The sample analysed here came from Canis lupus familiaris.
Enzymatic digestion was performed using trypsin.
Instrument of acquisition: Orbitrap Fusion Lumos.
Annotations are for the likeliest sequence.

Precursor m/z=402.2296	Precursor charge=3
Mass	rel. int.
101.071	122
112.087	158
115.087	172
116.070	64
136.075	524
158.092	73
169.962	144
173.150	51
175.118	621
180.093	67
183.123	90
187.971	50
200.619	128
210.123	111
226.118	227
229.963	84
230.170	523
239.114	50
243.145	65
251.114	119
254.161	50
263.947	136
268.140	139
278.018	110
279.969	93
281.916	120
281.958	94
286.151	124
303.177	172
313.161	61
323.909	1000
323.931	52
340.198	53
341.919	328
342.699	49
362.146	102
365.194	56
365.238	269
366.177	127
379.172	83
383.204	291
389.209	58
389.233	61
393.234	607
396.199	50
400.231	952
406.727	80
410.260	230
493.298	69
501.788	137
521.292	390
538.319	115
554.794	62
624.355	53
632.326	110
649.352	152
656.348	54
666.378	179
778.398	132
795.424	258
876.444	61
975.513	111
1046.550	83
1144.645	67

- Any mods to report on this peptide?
  Modified: yes (a TMT 6/10/11-plex tag on the N-terminus).

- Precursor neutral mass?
  Using (m/z − 1.00728) × 3, the mass is 1203.667 Da.

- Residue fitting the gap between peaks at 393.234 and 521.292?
  The difference is 128.058, which corresponds to glutamine (Q), residue mass 128.059.

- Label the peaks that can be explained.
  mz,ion
175.118,y1
303.177,y2
400.231,y3
200.619,y3²⁺
342.699,y5²⁺
406.727,y6²⁺
393.234,b1
521.292,b2
649.352,b3
158.092,y1-NH3
286.151,y2-NH3
383.204,y3-NH3
538.319,y4-H2O
795.424,y6-NH3
632.326,b3-NH3
365.238,a1
493.298,a2
226.118,internal PQ
254.161,internal RP
101.071,imm. Q
112.087,imm. R-NH3
136.075,imm. Y
230.170,tag ion

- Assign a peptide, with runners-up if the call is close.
  (+229.16)-YQQRPQR, high